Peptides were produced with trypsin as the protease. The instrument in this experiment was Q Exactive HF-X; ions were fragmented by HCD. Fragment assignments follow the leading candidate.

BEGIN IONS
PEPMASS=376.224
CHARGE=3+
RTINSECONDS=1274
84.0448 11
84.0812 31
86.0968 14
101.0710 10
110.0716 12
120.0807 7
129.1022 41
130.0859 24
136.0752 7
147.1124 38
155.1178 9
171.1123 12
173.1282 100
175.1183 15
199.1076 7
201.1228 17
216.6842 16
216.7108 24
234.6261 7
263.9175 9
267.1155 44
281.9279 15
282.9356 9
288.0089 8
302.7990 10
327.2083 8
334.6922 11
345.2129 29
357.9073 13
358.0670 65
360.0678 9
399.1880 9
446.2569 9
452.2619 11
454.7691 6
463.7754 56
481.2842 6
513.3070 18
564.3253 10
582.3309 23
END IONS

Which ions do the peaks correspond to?
y1 +K = 147.1124 | y3 +PT = 345.2129 | y4 +T = 446.2569 | y9^2+ = 463.7754 | y10^2+ +V = 513.3070 | b2 +TV = 201.1228 | b6 = 582.3309 | y1-H2O = 129.1022 | y1-NH3 = 130.0859 | y9-H2O^2+ = 454.7691 | b6-H2O = 564.3253 | a2 = 173.1282 | int(VA) = 171.1123 | int(TP) = 199.1076 | immonium K-NH3 = 84.0812

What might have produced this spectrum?
TVARGPVTPTK (very strong, 99%)